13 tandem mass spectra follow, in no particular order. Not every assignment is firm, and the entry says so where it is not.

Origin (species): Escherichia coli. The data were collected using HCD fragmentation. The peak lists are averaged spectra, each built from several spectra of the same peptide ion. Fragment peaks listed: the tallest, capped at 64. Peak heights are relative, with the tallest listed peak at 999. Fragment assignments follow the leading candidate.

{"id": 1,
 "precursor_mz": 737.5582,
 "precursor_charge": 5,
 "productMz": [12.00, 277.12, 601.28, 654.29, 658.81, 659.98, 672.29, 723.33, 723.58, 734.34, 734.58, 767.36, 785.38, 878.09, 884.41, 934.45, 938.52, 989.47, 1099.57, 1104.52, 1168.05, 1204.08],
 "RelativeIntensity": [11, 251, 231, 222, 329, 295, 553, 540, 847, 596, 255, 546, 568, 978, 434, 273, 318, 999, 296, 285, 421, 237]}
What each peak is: 1099.57 (y10); 767.36 (y13++); 989.47 (y17++); 659.98 (y17+++); 1168.05 (y21++); 878.09 (y24+++); 672.29 (b7); 785.38 (b8); 654.29 (b7-H2O); 277.12 (int(EF))
Peptide call: QATGADQLVPAPEAGATQPAEFHC[Carbamidomethyl]HPSNTINALNR (possible)

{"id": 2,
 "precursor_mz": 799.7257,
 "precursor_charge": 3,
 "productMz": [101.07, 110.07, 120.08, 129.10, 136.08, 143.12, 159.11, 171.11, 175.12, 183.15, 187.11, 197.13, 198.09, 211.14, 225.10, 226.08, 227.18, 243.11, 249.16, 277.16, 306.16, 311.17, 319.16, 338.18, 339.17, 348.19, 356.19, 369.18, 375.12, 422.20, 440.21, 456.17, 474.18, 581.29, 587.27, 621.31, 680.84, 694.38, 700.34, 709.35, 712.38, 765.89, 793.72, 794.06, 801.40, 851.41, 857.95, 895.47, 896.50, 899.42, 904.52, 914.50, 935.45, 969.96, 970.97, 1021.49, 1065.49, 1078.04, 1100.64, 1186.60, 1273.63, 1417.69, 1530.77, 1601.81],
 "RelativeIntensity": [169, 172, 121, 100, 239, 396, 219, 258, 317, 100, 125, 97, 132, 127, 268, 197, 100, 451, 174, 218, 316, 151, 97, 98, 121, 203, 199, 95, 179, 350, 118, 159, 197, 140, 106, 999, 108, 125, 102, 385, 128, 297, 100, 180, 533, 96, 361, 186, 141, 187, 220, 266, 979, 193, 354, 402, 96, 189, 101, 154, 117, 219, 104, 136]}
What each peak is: 175.12 (y1); 306.16 (y2); 899.42 (y7); 621.31 (y9++); 851.41 (y13++); 935.45 (y15++); 970.97 (y16++); 1021.49 (y17++); 1078.04 (y18++); 243.11 (b2); 356.19 (b3); 225.10 (b2-H2O); 226.08 (b2-NH3); 338.18 (b3-H2O); 339.17 (b3-NH3); 440.21 (b4-NH3); 101.07 (a1); 793.72 (prec-H2O+++); 794.06 (prec-NH3+++); 110.07 (immonium H)
Peptide call: QNLTAPATMIDWRPMVHEMR (probable)
Chemical formula: C103H165N31O29S3

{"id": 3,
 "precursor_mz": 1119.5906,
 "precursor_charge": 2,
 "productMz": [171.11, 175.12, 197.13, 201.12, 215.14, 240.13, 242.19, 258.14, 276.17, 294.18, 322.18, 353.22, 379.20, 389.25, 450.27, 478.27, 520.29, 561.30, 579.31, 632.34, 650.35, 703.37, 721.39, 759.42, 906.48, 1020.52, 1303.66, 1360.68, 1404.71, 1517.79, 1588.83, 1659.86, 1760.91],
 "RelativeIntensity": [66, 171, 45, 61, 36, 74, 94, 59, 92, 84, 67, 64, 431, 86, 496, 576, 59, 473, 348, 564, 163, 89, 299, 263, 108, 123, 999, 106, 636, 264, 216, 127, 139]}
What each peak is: 175.12 (y1); 276.17 (y2); 389.25 (y3); 520.29 (y4); 759.42 (y7); 906.48 (y8); 1020.52 (y9); 1303.66 (y11); 1404.71 (y12); 1517.79 (y13); 1588.83 (y14); 1659.86 (y15); 1760.91 (y16); 322.18 (b3); 379.20 (b4); 478.27 (b5); 579.31 (b6); 650.35 (b7); 721.39 (b8); 561.30 (b6-H2O); 632.34 (b7-H2O); 703.37 (b8-H2O); 294.18 (a3); 450.27 (a5); 171.11 (int(IG)); 197.13 (int(IT-H2O)); 201.12 (int(VT)); 215.14 (int(IT)); 240.13 (int(PAA)); 258.14 (int(GVT))
Peptide call: Q[Gln->pyro-Glu]PIGVTAAITPWNFPAAMITR (confident)
Chemical formula: C104H160N26O27S

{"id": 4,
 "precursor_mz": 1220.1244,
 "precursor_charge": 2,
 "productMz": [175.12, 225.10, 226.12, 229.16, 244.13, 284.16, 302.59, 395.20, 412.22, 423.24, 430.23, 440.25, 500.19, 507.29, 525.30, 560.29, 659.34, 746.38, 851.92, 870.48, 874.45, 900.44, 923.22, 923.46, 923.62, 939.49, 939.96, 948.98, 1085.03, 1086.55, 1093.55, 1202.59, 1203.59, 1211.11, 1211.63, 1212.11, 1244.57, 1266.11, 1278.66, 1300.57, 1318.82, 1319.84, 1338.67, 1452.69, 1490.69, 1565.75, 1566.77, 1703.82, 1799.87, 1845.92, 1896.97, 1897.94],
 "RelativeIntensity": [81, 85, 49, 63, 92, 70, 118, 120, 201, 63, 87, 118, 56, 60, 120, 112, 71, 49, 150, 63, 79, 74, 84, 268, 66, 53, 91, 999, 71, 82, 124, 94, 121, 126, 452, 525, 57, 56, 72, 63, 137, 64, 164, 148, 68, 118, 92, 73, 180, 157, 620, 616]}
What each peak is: 175.12 (y1); 423.24 (y3); 560.29 (y4); 1452.69 (y13); 1565.75 (y14); 851.92 (y15++); 1799.87 (y16); 900.44 (y16++); 1896.97 (y17); 948.98 (y17++); 430.23 (b4); 874.45 (b8); 1203.59 (b11); 939.96 (y17-H2O++); 412.22 (b4-H2O); 525.30 (b5-H2O); 1211.11 (prec-H2O++); 1211.63 (prec-NH3++); 1212.11 (prec-NH3++ isotope); 1566.77 (y14 isotope); 1897.94 (y17 isotope)
Peptide call: QSITLPPHLDTGSSNFALHTFR (probable)
Chemical formula: C109H167N31O33

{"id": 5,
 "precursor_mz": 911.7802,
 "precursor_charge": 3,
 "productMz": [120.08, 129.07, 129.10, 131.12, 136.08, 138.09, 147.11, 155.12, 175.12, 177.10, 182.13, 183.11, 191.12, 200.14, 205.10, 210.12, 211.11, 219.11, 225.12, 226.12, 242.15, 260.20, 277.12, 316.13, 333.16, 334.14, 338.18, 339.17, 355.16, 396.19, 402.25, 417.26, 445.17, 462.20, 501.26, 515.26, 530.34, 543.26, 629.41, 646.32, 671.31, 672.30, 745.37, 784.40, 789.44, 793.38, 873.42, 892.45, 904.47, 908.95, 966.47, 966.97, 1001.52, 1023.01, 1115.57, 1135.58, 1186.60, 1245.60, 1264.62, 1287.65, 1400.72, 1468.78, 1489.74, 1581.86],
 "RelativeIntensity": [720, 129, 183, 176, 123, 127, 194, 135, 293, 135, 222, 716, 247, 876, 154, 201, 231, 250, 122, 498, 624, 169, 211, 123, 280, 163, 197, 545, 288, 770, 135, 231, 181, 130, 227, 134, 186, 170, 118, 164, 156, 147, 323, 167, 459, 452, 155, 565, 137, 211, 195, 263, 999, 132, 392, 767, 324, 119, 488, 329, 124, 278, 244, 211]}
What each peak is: 147.11 (y1); 417.26 (y3); 530.34 (y4); 629.41 (y5); 789.44 (y6); 904.47 (y7); 1001.52 (y8); 501.26 (y8++); 1115.57 (y9); 1186.60 (y10); 1287.65 (y11); 1400.72 (y12); 908.95 (y17++); 966.47 (y18++); 1023.01 (y19++); 793.38 (y22+++); 129.10 (y1-H2O); 210.12 (b2-H2O); 211.11 (b2-NH3); 338.18 (b3-H2O); 339.17 (b3-NH3); 396.19 (b4-NH3); 543.26 (b5-NH3); 671.31 (b6-H2O); 672.30 (b6-NH3); 784.40 (b7-H2O); 200.14 (a2); 177.10 (int(GF-CO)); 205.10 (int(GF)); 277.12 (int(FE)); 316.13 (int(GFE-H2O)); 333.16 (int(QGF)); 334.14 (int(GFE)); 462.20 (int(QGFE)); 120.08 (immonium F); 966.97 (y18++ isotope)
Peptide call: QVQGFEIN[Deamidated]GNTGSLTANPDC[Carbamidomethyl]VINRK (probable)
Chemical formula: C114H185N35O41S

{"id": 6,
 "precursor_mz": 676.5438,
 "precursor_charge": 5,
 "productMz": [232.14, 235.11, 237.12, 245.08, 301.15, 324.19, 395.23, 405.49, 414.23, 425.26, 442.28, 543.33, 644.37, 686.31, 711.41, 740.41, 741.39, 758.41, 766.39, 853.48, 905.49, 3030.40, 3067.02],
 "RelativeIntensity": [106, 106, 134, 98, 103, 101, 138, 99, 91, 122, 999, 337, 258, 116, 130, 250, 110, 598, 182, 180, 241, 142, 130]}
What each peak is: 232.14 (y2); 442.28 (y4); 543.33 (y5); 644.37 (y6); 758.41 (y7); 905.49 (y8); 711.41 (b7); 853.48 (b9); 740.41 (y7-H2O); 741.39 (y7-NH3); 324.19 (b3-NH3); 395.23 (b4-NH3)
Peptide call: QLVAEGIAAIQC[Carbamidomethyl]GAFHNTTGGLTYFNTTPLGR (probable)
Chemical formula: C149H232N42O46S

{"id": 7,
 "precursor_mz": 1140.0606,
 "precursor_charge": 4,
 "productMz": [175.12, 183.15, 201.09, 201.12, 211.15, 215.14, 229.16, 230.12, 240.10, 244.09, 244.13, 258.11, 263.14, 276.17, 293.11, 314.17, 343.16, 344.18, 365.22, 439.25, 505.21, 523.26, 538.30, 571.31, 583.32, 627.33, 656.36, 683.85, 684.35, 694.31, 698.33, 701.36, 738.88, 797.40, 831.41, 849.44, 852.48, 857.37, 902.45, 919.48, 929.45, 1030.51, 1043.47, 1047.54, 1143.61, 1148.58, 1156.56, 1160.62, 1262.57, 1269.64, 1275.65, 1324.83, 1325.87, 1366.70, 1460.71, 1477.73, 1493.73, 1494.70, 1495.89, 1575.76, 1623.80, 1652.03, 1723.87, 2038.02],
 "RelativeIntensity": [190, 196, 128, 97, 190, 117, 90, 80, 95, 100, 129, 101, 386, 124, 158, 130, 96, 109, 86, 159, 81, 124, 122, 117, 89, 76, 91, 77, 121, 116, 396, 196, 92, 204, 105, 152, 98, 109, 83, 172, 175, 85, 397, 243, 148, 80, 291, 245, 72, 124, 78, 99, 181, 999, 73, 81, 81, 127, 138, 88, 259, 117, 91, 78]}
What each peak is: 175.12 (y1); 276.17 (y2); 698.33 (y5); 797.40 (y6); 1043.47 (y8); 1156.56 (y9); 1269.64 (y10); 1366.70 (y11); 683.85 (y11++); 1623.80 (y13); 538.30 (b5); 701.36 (b6); 919.48 (b8); 1047.54 (b9); 1160.62 (b10); 1275.65 (b11); 1460.71 (b13); 1575.76 (b14); 1477.73 (y12-NH3); 738.88 (y12-H2O++); 684.35 (b6-NH3); 831.41 (b7-NH3); 902.45 (b8-NH3); 1030.51 (b9-NH3); 1143.61 (b10-NH3); 183.15 (int(PL-CO)); 201.09 (int(AE)); 211.15 (int(PL)); 230.12 (int(EQ-CO)); 240.10 (int(EQ-H2O)); 244.09 (int(QD)); 258.11 (int(EQ)); 293.11 (int(YE)); 314.17 (int(LAE)); 343.16 (int(QDV))
Peptide call: Q[Gln->pyro-Glu]ALKNYFAQLN[Deamidated]GQDVN[Deamidated]DLYELVLAEVEQPLLDMVMQYTR (confident)
Chemical formula: C204H314N48O66S2

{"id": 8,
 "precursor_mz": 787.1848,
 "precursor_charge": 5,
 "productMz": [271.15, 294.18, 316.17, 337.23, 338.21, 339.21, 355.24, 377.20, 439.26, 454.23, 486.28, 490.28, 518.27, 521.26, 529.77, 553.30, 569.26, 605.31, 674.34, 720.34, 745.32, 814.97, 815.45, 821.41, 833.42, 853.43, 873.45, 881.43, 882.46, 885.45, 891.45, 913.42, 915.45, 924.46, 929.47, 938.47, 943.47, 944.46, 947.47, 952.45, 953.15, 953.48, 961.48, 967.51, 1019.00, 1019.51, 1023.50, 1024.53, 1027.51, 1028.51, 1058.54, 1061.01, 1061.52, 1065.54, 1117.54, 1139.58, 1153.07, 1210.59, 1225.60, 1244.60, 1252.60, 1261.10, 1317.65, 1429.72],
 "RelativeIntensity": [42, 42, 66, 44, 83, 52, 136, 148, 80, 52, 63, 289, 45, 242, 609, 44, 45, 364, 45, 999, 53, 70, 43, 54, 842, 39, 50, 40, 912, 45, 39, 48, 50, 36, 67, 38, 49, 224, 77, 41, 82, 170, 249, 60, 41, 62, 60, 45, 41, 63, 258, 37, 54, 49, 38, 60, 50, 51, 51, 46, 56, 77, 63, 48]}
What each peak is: 377.20 (y3); 490.28 (y4); 605.31 (y5); 720.34 (y6); 833.42 (y7); 961.48 (y8); 1058.54 (y9); 529.77 (y9++); 1244.60 (y11); 338.21 (b3); 439.26 (b4); 1027.51 (b18++); 943.47 (y8-H2O); 944.46 (y8-NH3); 521.26 (y9-NH3++); 316.17 (int(ALM)); 339.21 (int(PQI)); 454.23 (int(PQID)); 569.26 (int(PQIDD))
Peptide call: Q[Gln->pyro-Glu]LLTDNM[Oxidation]DILHAMKDALMKYETIDAPQIDDLMAR (possible); else Q[Gln->pyro-Glu]LLTDNMDILHAMKDALM[Oxidation]KYETIDAPQIDDLMAR (unlikely); else Q[Gln->pyro-Glu]LLTDNMDILHAM[Oxidation]KDALMKYETIDAPQIDDLMAR (unlikely)
The site of the modification is ambiguous.

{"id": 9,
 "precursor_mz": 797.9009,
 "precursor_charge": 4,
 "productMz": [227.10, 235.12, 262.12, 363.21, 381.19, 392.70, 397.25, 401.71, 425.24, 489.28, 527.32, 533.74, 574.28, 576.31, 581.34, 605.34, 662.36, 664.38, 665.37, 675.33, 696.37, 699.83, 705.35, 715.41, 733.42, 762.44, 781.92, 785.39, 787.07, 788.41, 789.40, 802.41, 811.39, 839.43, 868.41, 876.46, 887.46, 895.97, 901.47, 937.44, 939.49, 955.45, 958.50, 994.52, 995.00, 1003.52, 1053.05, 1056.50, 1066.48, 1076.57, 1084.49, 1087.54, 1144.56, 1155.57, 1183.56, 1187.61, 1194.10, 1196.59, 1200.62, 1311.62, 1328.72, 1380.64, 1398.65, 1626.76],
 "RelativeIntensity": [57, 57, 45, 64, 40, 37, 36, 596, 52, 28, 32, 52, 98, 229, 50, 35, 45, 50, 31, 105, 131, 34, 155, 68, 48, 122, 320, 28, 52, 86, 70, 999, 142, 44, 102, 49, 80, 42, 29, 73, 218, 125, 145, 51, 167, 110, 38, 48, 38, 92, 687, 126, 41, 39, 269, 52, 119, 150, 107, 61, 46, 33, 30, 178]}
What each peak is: 489.28 (y4); 576.31 (y5); 705.35 (y6); 802.41 (y7); 401.71 (y7++); 901.47 (y8); 958.50 (y9); 1087.54 (y10); 1200.62 (y11); 1328.72 (y12); 781.92 (y14++); 839.43 (y15++); 895.97 (y16++); 939.49 (y17++); 1003.52 (y18++); 1053.05 (y19++); 425.24 (b4); 581.34 (b5); 696.37 (b6); 811.39 (b7); 868.41 (b8); 955.45 (b9); 1084.49 (b10); 1183.56 (b11); 1311.62 (b12); 1398.65 (b13); 699.83 (b13++); 1626.76 (b15); 1144.56 (b21++); 1194.10 (b22++); 785.39 (y7-NH3); 392.70 (y7-H2O++); 887.46 (y16-NH3++); 994.52 (y18-H2O++); 937.44 (b9-H2O); 1066.48 (b10-H2O); 533.74 (b10-H2O++); 1380.64 (b13-H2O); 397.25 (a4); 1056.50 (a10); 1155.57 (a11); 227.10 (int(PE)); 235.12 (int(PH)); 363.21 (int(PHK)); 605.34 (int(PHKIE)); 662.36 (int(PHKIEG))
Peptide call: Q[Gln->pyro-Glu]TLVRN[Deamidated]N[Deamidated]GSEVQSLDPHKIEGVPESNISR (confident)
Chemical formula: C134H218N40O50

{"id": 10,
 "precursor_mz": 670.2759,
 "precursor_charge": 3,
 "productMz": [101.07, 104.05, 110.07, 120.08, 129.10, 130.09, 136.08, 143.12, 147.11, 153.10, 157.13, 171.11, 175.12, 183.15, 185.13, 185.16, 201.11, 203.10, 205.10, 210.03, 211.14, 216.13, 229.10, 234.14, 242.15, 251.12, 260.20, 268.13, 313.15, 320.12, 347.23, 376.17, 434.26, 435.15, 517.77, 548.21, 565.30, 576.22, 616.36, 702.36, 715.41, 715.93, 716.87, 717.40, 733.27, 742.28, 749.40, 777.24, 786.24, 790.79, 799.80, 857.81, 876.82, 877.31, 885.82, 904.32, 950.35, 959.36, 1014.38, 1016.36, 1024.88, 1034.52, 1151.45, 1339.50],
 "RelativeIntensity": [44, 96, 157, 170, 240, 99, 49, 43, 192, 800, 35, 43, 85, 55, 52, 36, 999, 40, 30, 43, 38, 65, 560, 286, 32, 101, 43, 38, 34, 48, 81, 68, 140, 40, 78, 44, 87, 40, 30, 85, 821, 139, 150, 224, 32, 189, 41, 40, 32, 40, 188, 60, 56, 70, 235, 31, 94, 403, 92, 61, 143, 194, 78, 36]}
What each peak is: 147.11 (y1); 234.14 (y2); 347.23 (y3); 434.26 (y4); 565.30 (y5); 702.36 (y6); 229.10 (b2); 376.17 (b3); 548.21 (b5); 129.10 (y1-H2O); 130.09 (y1-NH3); 216.13 (y2-H2O); 201.11 (a2); 320.12 (int(FGD)); 435.15 (int(HC[Carbamidomethyl]H)); 104.05 (immonium M); 110.07 (immonium H); 120.08 (immonium F)
Peptide call: PMFGDNGSGM[Oxidation]HC[Carbamidomethyl]HMSLSK (confident)
Chemical formula: C81H125N25O27S4

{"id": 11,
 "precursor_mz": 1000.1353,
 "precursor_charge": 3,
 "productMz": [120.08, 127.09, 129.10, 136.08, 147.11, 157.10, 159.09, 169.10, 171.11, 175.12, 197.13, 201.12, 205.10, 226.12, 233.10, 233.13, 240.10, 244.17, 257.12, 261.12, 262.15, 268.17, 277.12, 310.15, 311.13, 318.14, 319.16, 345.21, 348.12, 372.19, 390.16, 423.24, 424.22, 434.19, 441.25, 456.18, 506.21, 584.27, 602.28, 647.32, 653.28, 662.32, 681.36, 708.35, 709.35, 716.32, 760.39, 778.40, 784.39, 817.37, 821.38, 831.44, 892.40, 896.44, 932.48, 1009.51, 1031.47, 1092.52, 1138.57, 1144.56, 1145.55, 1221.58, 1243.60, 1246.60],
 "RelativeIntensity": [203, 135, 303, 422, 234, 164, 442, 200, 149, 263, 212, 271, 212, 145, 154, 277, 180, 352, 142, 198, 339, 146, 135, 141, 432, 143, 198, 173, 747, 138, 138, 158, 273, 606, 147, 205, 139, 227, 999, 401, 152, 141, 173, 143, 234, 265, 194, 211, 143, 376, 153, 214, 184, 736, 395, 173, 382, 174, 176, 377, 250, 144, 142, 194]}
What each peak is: 147.11 (y1); 319.16 (y3); 434.19 (y4); 602.28 (y6); 716.32 (y7); 817.37 (y8); 1031.47 (y10); 1144.56 (y11); 1243.60 (y12); 257.12 (b2); 441.25 (b4); 129.10 (y1-H2O); 584.27 (y6-H2O); 821.38 (y16-NH3++); 240.10 (b2-NH3); 310.15 (b3-H2O); 311.13 (b3-NH3); 423.24 (b4-H2O); 424.22 (b4-NH3); 709.35 (b7-NH3); 456.18 (int(PAN[Deamidated]GD)); 159.09 (immonium W)
Peptide call: QQALIN[Deamidated]GEWLDANN[Deamidated]GEVIDVTNPAN[Deamidated]GDK (likely); else QQALIN[Deamidated]GEWLDAN[Deamidated]NGEVIDVTNPAN[Deamidated]GDK (unlikely)
The site of the modification is ambiguous.

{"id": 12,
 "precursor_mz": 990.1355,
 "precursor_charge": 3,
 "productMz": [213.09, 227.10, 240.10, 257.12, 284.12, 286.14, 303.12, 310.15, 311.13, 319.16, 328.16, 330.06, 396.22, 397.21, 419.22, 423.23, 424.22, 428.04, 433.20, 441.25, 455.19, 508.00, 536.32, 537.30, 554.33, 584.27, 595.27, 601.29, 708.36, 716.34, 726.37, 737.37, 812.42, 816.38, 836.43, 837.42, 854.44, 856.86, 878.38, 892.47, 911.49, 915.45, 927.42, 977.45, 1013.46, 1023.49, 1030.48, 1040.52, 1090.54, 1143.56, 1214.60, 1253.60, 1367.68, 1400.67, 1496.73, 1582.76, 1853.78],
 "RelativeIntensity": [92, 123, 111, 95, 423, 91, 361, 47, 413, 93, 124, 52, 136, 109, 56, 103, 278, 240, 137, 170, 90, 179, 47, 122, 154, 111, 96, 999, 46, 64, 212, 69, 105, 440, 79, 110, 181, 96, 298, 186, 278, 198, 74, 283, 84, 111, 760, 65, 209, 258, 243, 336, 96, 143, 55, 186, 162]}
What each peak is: 319.16 (y3); 433.20 (y4); 601.29 (y6); 816.38 (y8); 915.45 (y9); 1030.48 (y10); 1143.56 (y11); 1214.60 (y12); 1400.67 (y14); 257.12 (b2); 328.16 (b3); 441.25 (b4); 554.33 (b5); 854.44 (b8); 1040.52 (b9); 584.27 (y6-NH3); 1013.46 (y10-NH3); 240.10 (b2-NH3); 310.15 (b3-H2O); 311.13 (b3-NH3); 423.23 (b4-H2O); 424.22 (b4-NH3); 536.32 (b5-H2O); 537.30 (b5-NH3); 708.36 (b7-NH3); 836.43 (b8-H2O); 1023.49 (b9-NH3); 455.19 (int(PANGD))
Peptide call: QQALINGEWLDANN[Deamidated]GEAIDVTNPANGDK (probable); else QQALINGEWLDAN[Deamidated]NGEAIDVTNPANGDK (unlikely)
The site of the modification is ambiguous.
Chemical formula: C125H194N36O48

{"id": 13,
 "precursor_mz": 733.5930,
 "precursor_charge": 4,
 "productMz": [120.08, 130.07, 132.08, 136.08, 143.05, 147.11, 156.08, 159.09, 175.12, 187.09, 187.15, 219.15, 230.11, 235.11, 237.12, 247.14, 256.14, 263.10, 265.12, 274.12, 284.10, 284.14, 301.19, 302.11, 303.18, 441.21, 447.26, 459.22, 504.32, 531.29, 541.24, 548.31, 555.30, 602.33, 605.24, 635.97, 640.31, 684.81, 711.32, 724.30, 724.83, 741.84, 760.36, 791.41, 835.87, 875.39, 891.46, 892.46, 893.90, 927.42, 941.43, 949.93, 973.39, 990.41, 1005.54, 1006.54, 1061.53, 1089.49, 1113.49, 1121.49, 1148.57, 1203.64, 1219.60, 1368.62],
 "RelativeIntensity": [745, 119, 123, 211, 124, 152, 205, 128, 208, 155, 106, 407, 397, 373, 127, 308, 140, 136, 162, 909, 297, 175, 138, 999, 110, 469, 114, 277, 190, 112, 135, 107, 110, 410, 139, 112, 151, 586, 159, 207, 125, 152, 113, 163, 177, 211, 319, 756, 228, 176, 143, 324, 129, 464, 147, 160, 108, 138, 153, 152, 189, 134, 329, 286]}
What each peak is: 175.12 (y1); 303.18 (y2); 531.29 (y4); 760.36 (y6); 875.39 (y7); 990.41 (y8); 1089.49 (y9); 284.14 (b2); 541.24 (b5); 640.31 (b6); 973.39 (y8-NH3); 256.14 (a2); 120.08 (immonium F); 159.09 (immonium W)
Peptide call: PWADAVISNRPFAGN[Deamidated]TGSVDDNDEVQR (possible); else PWADAVISN[Deamidated]RPFAGNTGSVDDNDEVQR (possible)
The site of the modification is ambiguous.